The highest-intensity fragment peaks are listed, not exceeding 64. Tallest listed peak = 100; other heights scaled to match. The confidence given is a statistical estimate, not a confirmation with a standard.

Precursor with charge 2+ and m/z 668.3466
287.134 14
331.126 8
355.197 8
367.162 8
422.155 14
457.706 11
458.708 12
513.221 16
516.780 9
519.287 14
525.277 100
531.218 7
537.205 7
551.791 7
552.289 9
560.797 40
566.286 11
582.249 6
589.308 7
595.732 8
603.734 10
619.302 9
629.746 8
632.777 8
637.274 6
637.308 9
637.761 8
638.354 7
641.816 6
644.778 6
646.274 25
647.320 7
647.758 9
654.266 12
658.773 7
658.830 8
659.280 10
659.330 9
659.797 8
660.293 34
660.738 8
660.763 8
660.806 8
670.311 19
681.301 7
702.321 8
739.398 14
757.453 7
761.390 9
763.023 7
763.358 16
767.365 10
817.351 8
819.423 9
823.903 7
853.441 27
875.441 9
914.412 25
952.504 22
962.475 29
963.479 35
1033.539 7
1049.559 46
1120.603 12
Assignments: {"525.277": "y4", "638.354": "y5 +I", "739.398": "y6 +T", "853.441": "y7 +N", "952.504": "y8 +V", "1049.559": "y9 +P", "1120.603": "y10 +A", "560.797": "y10^2+", "287.134": "b3 +TNA", "516.780": "y9-17^2+", "551.791": "y10-18^2+", "552.289": "y10-17^2+", "367.162": "b4-17"}
Assignment: TNAPVNTITYNK (very high, 99%)
Modifications: none
Calculated mass: 1334.6830 Da
Mass error: -3.3 ppm
Share of listed intensity explained: 36%
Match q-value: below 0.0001
Order not shown by the fragments: T1-N2, T9-K12

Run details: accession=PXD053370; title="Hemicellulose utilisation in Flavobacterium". The sample under study is from Flavobacterium sp. F52. The peptides result from digestion with trypsin. Data acquired on Orbitrap Fusion.